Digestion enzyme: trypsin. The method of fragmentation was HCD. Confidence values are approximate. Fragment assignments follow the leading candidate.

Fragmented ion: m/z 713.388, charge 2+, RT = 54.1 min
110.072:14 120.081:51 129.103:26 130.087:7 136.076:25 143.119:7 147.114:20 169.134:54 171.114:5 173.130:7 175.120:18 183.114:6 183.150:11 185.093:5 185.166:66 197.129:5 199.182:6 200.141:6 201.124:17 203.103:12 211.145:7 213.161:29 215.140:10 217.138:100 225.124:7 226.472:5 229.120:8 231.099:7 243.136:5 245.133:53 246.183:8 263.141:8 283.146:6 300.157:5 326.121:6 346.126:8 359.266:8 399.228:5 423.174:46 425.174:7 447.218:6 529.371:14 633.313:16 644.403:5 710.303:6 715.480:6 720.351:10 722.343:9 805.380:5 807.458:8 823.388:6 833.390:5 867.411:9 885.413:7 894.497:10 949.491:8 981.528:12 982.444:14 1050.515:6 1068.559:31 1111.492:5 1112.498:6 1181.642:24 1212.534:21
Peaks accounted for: 147.114 [y1 +K], 246.183 [y2 +V], 359.266 [y3 +I], 529.371 [y5 +GL], 644.403 [y6 +D], 807.458 [y7 +Y], 894.497 [y8 +S], 981.528 [y9 +S], 1068.559 [y10 +S], 1181.642 [y11 +L], 245.133 [b2 +IM], 129.103 [y1-H2O], 130.087 [y1-NH3], 217.138 [a2], 399.228 [internal DGLI], 136.076 [Y immonium]
ID: IMLSSSYDGLIVK (almost certain, 99%)
Mods: none
Elemental formula: C64H108N14O20S
Calculated mass: 1424.7585 Da
Matched intensity: 37%
Bond coverage: 10 of 12
Stretches of unproven order: I1-M2, G9-L10